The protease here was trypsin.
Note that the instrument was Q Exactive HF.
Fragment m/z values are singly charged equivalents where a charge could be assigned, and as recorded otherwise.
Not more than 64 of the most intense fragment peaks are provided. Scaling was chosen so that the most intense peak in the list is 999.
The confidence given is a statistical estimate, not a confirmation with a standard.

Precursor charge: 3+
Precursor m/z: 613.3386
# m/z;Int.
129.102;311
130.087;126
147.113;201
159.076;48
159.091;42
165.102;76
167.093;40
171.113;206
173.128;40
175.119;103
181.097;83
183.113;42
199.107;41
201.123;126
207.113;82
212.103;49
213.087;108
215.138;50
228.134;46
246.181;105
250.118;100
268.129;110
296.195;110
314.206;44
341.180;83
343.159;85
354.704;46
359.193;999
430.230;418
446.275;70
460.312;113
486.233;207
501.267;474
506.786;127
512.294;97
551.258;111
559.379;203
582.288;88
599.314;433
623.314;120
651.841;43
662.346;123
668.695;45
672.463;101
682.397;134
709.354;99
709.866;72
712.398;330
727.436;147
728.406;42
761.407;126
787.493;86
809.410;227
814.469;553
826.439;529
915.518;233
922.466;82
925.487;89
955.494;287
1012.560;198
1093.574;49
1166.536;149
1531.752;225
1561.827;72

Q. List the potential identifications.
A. KQNDLLNPTSLLAAPDK
Estimated probability: 99%

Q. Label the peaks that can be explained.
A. 147.113 is y1 +K | 359.193 is y3 +PD | 430.230 is y4 +A | 501.267 is y5 +A | 727.436 is y7 +LL | 814.469 is y8 +S | 915.518 is y9 +T | 1012.560 is y10 +P | 506.786 is y10^2 | 486.233 is b4 | 599.314 is b5 +L | 712.398 is b6 +L | 826.439 is b7 +N | 129.102 is y1-H2O | 130.087 is y1-NH3 | 341.180 is y3-H2O | 582.288 is b5-NH3 | 809.410 is b7-NH3 | 1093.574 is b10-H2O | 171.113 is PT-CO internal | 173.128 is SL-CO internal | 181.097 is PT-H2O internal | 183.113 is SL-H2O internal | 199.107 is PT internal | 201.123 is SL internal | 212.103 is NP internal | 213.087 is PD internal | 228.134 is LN internal | 296.195 is SLL-H2O internal | 314.206 is SLL internal | 343.159 is NDL internal

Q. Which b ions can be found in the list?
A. b4, b5, b6 and b7.

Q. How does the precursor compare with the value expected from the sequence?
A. The error is -0.3 ppm relative to the theoretical m/z of 613.3388.

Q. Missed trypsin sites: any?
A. Yes: after K1 (1 in all).

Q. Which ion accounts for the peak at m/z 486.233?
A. That peak, m/z 486.233, is b4: the first 4 residues (KQND), charge 1+.